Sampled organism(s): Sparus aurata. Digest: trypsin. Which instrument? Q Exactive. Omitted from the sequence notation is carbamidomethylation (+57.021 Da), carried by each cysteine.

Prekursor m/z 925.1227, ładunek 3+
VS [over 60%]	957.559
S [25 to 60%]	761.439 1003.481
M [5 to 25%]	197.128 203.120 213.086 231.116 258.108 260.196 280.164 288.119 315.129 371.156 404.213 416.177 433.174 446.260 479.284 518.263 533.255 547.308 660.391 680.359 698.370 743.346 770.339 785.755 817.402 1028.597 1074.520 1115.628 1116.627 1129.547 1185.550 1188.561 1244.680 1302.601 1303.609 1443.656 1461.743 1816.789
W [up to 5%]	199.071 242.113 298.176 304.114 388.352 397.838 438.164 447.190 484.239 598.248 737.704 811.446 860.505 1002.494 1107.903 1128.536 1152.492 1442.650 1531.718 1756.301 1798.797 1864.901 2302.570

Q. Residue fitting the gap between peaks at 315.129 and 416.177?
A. The gap equals 101.048 and corresponds to threonine (T), which has a residue mass of 101.048.

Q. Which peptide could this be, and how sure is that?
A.
- GAGETTGVVHFEQESESAPVTLTGEIK (99%)

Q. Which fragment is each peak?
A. y(9) = 957.559, y(7) = 761.439, y(11) iso1 = 1116.627, y(11) = 1115.628, y(5) = 547.308, y(9)++ = 479.284, y(10) = 1028.597, y(2) = 260.196, int. EQ = 258.108, y(4) = 446.260, b(18) = 1816.789, b(14) iso1 = 1443.656, b(12) = 1185.550, int. PV = 197.128, y(6) = 660.391, int. GET = 288.119, y(12) = 1244.680, int. PVT-H2O = 280.164, b(4) = 315.129, b(5) = 416.177, y(8) = 860.505, y(17) = 1864.901, b(14) = 1442.650, b(18)-H2O = 1798.797, int. SES = 304.114, int. PVT = 298.176

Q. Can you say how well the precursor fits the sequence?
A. Theoretical m/z = 925.1224, thus error = +0.3 ppm.